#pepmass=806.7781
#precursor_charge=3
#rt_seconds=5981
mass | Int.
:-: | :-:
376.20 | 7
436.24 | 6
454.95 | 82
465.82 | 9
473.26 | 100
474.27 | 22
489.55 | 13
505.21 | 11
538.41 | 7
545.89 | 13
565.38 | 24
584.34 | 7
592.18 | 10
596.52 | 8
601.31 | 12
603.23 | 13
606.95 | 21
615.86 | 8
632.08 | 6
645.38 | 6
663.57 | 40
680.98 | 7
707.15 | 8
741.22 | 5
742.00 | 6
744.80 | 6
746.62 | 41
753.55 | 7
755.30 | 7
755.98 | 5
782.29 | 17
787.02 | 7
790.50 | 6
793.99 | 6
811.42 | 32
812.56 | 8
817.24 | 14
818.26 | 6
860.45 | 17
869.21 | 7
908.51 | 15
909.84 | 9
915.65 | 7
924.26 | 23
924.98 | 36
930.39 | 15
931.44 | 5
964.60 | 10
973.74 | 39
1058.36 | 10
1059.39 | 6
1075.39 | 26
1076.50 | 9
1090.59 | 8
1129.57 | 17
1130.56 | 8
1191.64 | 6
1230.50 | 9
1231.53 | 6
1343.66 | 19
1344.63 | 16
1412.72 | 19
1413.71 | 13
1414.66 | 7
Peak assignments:
376.20 y1
454.95 y6²⁺
465.82 b6²⁺
473.26 y2
474.27 y2+i
505.21 b2
538.41 y7²⁺
545.89 y8-H3PO4²⁺
565.38 b8²⁺
584.34 y3-NH3
592.18 b3
596.52 y9-H3PO4²⁺
601.31 y3
606.95 b9-H2O²⁺
615.86 b9²⁺
632.08 y10-H3PO4²⁺
645.38 y9²⁺
663.57 b10-H2O²⁺
680.98 y10²⁺
744.80 y11²⁺
746.62 b11-H2O²⁺
755.30 b12-H3PO4²⁺
811.42 y5
812.56 y5+i
817.24 b5
818.26 b5+i
860.45 b14-H3PO4²⁺
908.51 y6
909.84 b14²⁺
924.98 b15-H3PO4²⁺
930.39 b6
931.44 b6+i
964.60 b15-H2O²⁺
973.74 b15²⁺
1075.39 y7
1076.50 y7+i
1090.59 y8-H3PO4
1129.57 b8
1130.56 b8+i
1191.64 y9-H3PO4
1230.50 b9
1231.53 b9+i
1343.66 b10
1344.63 b10+i
1412.72 b11-H3PO4
1413.71 b11-H3PO4+i
Shortlist:
1) [TMT6plex]-FQSPQIQATIS[Phospho]PPLQPK[TMT6plex] (confidence 99%)
Elemental formula: C102[13C]8H179N24[15N]2O32P; Bonds covered: 13 of 16; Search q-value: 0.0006; Organism: Homo sapiens; Neutral mass: 2417.312 Da; Residues whose order the peaks leave open: F1-Q2, P4-Q5, P13-L14

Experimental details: The sample material stems from Homo sapiens. The sample: strain: HEK293T; material: cells; extract: phosphopeptide enrichment (Fe-NTA); fraction: 1. Protease for the digest: trypsin. The spectra come from Orbitrap Fusion Lumos, and fragmentation was by CID. MS2 resolution: low (0.5 m/z tolerance).